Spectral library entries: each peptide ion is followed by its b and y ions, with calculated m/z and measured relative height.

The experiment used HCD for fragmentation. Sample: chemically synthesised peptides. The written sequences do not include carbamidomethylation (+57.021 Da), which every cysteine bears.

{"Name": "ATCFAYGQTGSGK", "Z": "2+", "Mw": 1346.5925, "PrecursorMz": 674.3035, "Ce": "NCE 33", "mz_values": [147.11,173.09,204.13,291.17,333.12,348.19,399.19,449.24,480.19,508.25,551.23,577.29,588.26,634.32,797.38,868.42,1015.48,1175.52], "intensity_values": [5,15,11,12,22,27,1,39,10,1,5,8,4,85,99,100,55,17], "ann": ["y1","b2","y2","y3","b3","y4","y8++","y5","b4","y10++","b5","y6","y11++","y7","y8","y9","y10","y11"]}

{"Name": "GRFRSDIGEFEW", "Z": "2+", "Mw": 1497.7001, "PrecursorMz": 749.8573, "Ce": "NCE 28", "mz_values": [205.10,214.13,334.14,360.18,416.72,445.24,481.21,509.76,517.30,583.29,647.81,667.27,719.36,721.35,780.36,832.44,1138.52,1165.57,1285.58,1294.62], "intensity_values": [28,5,8,35,6,4,5,47,8,15,100,2,42,2,22,2,4,3,7,2], "ann": ["y1","b2","y2","b6++","b7++","b8++","y3","b9++","b4","b10++","b11++","y5","b6","y11++","y6","b7","y9","b10","y10","b11"]}

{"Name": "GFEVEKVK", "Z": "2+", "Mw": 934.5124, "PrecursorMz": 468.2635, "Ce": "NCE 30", "mz_values": [147.11,205.10,246.18,301.70,334.14,366.22,374.28,433.21,439.75,503.32,562.25,602.39,731.43,789.41], "intensity_values": [16,63,12,2,21,6,17,3,14,32,2,65,100,5], "ann": ["y1","b2","y2","y5++","b3","y6++","y3","b4","y7++","y4","b5","y5","y6","b7"]}

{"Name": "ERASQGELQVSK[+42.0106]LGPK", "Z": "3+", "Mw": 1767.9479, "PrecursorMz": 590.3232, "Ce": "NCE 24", "mz_values": [244.17,286.15,301.19,336.21,379.68,385.74,414.27,436.22,444.22,449.77,500.25,506.31,549.78,572.28,584.38,593.30,629.30,663.37,671.41,678.35,734.89,758.34,763.40,770.48,871.43,898.54,999.49,1011.62,1098.55], "intensity_values": [8,1,20,8,23,16,13,31,3,12,35,16,21,11,10,4,9,1,100,5,2,93,4,88,33,46,30,10,4], "ann": ["y2","b2","y3","y6++","b7++","y7++","y4","b8++","b4","y8++","b9++","y9++","b10++","b5","y5","b11++","b6","y12++","y6","b12++","b13++","b7","b14++","y7","b8","y8","b9","y9","b10"]}